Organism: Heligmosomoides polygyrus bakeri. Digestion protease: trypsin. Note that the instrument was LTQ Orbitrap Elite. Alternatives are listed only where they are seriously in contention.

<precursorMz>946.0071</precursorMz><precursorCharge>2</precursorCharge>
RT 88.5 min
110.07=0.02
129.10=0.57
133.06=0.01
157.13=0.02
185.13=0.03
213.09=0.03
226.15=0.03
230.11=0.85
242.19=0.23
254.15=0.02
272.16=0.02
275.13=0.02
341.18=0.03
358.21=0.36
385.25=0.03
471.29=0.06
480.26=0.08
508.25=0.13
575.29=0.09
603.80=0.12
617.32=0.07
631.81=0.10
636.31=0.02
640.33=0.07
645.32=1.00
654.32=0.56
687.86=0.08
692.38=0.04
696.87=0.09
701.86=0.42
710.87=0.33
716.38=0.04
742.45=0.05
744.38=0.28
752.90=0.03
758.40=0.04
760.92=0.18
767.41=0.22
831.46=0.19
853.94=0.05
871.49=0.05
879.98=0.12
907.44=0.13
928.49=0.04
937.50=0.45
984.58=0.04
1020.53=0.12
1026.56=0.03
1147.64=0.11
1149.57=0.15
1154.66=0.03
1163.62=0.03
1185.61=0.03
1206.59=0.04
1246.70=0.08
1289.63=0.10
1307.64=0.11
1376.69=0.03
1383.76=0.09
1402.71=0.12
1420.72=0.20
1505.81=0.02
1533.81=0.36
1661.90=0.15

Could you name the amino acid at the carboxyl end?
N, asparagine.

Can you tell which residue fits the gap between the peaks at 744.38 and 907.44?
The residue matching the gap of 163.06 is tyrosine (Y), residue mass 163.06.

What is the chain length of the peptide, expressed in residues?
Its length is 17 residues.

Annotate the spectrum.
133.06 y1 | 230.11 y2 | 358.21 y3 | 471.29 y4 | 742.45 y7 | 871.49 y8 | 984.58 y9 | 1147.64 y10 | 1246.70 y11 | 1383.76 y12 | 692.38 y12++ | 760.92 y13++ | 853.94 y15++ | 185.13 b2 | 508.25 b5 | 645.32 b6 | 744.38 b7 | 907.44 b8 | 1020.53 b9 | 1149.57 b10 | 575.29 b10++ | 1206.59 b11 | 603.80 b11++ | 1307.64 b12 | 654.32 b12++ | 1420.72 b13 | 710.87 b13++ | 1533.81 b14 | 767.41 b14++ | 1661.90 b15 | 831.46 b15++ | 879.98 b16++ | 213.09 y2-NH3 | 341.18 y3-NH3 | 1289.63 b12-H2O | 1402.71 b13-H2O | 701.86 b13-H2O++ | 758.40 b14-H2O++ | 157.13 a2 | 480.26 a5 | 617.32 a6 | 716.38 a7 | 1505.81 a14 | 937.50 precursor-NH3++ | 226.15 internal KP | 242.19 internal LK | 254.15 internal GTL-H2O | 272.16 internal GTL | 275.13 internal HH | 385.25 internal GTLL | 110.07 imm H

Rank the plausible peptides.
ALADHHVYLEGTLLKPN
How sure: very strong
Runners-up: nothing close